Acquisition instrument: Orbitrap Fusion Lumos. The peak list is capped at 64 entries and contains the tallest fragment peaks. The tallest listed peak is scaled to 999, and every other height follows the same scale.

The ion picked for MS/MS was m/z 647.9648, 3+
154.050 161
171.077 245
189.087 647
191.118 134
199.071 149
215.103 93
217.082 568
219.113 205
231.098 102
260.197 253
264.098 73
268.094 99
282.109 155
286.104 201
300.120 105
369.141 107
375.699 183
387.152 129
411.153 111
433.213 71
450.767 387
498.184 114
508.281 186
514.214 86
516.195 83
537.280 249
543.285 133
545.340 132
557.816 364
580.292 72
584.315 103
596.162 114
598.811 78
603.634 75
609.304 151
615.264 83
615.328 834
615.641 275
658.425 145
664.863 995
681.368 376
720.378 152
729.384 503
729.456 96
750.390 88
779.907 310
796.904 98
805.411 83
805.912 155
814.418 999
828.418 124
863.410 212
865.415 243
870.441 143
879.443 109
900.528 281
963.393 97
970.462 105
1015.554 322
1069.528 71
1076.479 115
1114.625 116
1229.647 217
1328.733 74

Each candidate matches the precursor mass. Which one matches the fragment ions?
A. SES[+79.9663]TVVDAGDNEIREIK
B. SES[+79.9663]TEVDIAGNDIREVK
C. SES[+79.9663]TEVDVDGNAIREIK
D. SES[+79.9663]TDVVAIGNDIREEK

C = SES[+79.9663]TEVDVDGNAIREIK.

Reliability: high, 98%
Annotated peaks: 260.197 [y2]; 545.340 [y4]; 658.425 [y5]; 729.456 [y6]; 900.528 [y8]; 450.767 [y8++]; 1015.554 [y9]; 508.281 [y9++]; 1114.625 [y10]; 557.816 [y10++]; 1229.647 [y11]; 615.328 [y11++]; 664.863 [y12++]; 729.384 [y13++]; 779.907 [y14++]; 863.410 [y15++]; 217.082 [b2]; 720.378 [y13-H2O++]; 814.418 [y15-H3PO4++]; 199.071 [b2-H2O]; 286.104 [b3-H3PO4]; 387.152 [b4-H3PO4]; 516.195 [b5-H3PO4]; 596.162 [b5-H2O]; 615.264 [b6-H3PO4]; 189.087 [a2]; 215.103 [internal-VD]; 231.098 [internal-TE]